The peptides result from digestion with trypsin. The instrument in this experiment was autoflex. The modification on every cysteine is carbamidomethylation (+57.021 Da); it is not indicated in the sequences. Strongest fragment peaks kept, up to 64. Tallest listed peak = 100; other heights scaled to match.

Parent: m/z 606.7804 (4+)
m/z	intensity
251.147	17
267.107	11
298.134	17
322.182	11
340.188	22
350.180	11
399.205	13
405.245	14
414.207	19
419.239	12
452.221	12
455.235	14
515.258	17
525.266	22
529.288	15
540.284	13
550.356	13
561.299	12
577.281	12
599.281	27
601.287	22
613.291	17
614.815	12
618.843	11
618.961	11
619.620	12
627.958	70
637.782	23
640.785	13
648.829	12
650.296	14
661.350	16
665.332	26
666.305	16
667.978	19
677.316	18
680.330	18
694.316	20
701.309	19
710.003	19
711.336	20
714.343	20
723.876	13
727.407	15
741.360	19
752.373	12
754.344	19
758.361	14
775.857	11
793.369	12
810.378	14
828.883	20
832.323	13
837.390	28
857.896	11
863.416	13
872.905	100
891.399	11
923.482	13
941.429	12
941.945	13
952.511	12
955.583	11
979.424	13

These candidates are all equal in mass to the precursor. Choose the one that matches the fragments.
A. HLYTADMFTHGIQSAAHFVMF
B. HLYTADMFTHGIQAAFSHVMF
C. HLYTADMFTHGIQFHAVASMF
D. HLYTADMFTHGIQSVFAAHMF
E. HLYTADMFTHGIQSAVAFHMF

Selected: A, HLYTADMFTHGIQSAAHFVMF.

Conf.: 0.99
Fragment matches: 251.147 = b2, 414.207 = b3, 455.235 = internal AHFV, 515.258 = b4, 627.958 = b17³⁺, 637.782 = b11²⁺, 680.330 = y5, 694.316 = b12²⁺, 701.309 = b6, 710.003 = b19³⁺, 714.343 = y13-H2O²⁺, 758.361 = b13²⁺, 793.369 = b14-NH3²⁺, 828.883 = b15-NH3²⁺, 837.390 = b15²⁺, 872.905 = b16²⁺, 891.399 = y8-H2O, 941.429 = b17²⁺, 979.424 = b8